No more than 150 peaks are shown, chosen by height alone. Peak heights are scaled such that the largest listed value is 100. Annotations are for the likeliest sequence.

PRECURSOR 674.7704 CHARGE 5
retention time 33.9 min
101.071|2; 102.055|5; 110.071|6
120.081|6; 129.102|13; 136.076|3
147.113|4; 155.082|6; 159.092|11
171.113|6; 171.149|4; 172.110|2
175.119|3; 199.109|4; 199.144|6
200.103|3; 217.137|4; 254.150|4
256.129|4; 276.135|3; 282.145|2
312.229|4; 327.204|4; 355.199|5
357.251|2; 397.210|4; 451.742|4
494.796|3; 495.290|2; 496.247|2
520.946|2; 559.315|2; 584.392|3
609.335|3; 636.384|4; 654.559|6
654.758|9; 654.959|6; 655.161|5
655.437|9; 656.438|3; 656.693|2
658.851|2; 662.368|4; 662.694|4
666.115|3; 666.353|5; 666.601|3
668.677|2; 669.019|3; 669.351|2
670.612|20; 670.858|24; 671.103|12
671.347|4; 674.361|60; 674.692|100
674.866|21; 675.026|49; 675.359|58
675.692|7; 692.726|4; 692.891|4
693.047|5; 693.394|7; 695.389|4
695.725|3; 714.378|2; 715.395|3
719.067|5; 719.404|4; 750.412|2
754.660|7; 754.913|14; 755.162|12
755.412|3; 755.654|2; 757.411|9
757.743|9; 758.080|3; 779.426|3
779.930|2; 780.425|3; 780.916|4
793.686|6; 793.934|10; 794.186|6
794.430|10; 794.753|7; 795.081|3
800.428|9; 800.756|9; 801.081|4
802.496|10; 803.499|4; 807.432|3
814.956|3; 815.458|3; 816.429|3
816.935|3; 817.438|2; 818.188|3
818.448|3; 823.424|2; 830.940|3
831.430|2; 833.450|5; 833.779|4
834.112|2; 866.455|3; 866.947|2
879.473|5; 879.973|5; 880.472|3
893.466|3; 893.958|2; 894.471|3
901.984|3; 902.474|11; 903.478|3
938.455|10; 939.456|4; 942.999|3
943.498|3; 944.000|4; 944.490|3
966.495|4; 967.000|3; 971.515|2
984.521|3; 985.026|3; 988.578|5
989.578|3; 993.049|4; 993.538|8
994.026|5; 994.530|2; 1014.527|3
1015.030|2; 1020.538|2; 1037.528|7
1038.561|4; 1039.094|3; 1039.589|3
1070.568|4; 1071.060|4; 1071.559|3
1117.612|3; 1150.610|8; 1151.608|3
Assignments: 101.071 is imm Q | 102.055 is imm E | 110.071 is imm H | 120.081 is imm F | 129.102 is y1-18 | 147.113 is y1 | 159.092 is imm W | 171.113 is a2 | 199.109 is b2 | 254.150 is PGV internal | 256.129 is b3 | 327.204 is a4 | 355.199 is b4 | 357.251 is y3 | 397.210 is PGLE internal | 494.796 is y8(2+) | 495.290 is b14(3+) | 559.315 is y9(2+) | 584.392 is y5 | 654.559 is y31(5+) | 654.758 is y31(5+)+i | 654.959 is y31(5+)+2i | 655.161 is y31(5+)+3i | 655.437 is y6 | 656.438 is y6+i | 662.694 is b20(3+) | 692.891 is y12(2+) | 794.753 is b24(3+) | 795.081 is b24(3+)+i | 802.496 is y7 | 803.499 is y7+i | 879.473 is y17(2+) | 879.973 is y17(2+)+i | 880.472 is y17(2+)+2i | 984.521 is b20-18(2+) | 985.026 is b20-18(2+)+i | 988.578 is y8 | 989.578 is y8+i | 993.538 is b20(2+) | 1037.528 is b30(3+) | 1070.568 is b22(2+) | 1117.612 is y9
Best candidate: TPGVPTRPSVLLQHEGGTSAPGLEWFAARPLK [strong]
Mods: none | Formula: C153H241N43O43 | Error: +4.8 ppm | Matched intensity: 21% | Protein match: Carbohydrate-selective porin OprB (Amuc_2127, B2UPQ8) | Species: Akkermansia muciniphila | Measured neutral mass: 3368.816 Da

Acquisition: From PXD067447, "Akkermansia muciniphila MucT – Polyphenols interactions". The sample was sourced from Akkermansia muciniphila ATCC BAA-835. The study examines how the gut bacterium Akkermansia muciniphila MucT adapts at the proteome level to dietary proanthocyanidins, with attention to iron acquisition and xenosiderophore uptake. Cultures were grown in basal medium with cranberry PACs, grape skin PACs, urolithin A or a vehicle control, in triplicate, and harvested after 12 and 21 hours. The sample: strain: MucT (ATCC BAA-835); material: cells; medium: basal medium; treatment: vehicle control; time: 12 h. The digestion used trypsin. Instrument: Orbitrap Exploris 480, HCD.